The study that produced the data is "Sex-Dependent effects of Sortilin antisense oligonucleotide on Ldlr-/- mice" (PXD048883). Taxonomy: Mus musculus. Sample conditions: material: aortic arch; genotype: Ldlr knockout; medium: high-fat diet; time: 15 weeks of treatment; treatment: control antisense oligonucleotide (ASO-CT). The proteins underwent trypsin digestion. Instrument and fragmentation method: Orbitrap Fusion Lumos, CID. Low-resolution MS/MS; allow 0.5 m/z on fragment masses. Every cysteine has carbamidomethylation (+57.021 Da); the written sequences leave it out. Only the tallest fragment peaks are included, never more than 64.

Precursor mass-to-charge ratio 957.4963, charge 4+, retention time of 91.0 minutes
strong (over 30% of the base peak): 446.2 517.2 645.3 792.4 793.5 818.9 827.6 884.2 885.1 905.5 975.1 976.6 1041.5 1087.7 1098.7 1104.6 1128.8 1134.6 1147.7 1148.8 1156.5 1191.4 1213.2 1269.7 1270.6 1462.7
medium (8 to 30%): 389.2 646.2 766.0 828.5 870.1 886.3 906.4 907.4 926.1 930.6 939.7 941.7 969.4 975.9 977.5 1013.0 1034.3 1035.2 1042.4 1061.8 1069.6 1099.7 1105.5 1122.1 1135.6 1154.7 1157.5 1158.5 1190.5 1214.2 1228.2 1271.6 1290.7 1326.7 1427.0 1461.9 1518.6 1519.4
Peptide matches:
1) M(ox)LVVLLQANRDPDTAIDDAQVELDAQALFQAGELK | 0.99
Chemical formula: C166H272N44O57S | Error: +2.7 ppm | Cleavages seen: 18 of 34 | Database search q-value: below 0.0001 | Taxon: Mus musculus | Measured neutral mass: 3825.956 Da | Residues the ladder does not order: M1-V3, V4-R10, P12-A15, D18-A19, V21-L23, E33-K35
What each peak is:
- y3, 389.2
- y4, 446.2
- y5, 517.2
- y6, 645.3
- y7, 792.4
- y8, 905.5
- y9, 976.6
- y10, 1104.6
- y12, 1290.7
- y20^2, 1087.7
- y32^3, 1156.5
- b10, 1154.7
- b11, 1269.7
- b15^2, 827.6
- b16^2, 884.2
- b17^2, 941.7
- b19^2, 1034.3
- b20^2, 1098.7
- b24^2, 1326.7
- b27^2, 1461.9
- b28^2, 1518.6
- y6 iso1, 646.2
- y7 iso1, 793.5
- y8 iso1, 906.4
- y9 iso1, 977.5
- y10 iso1, 1105.5
- b11 iso1, 1270.6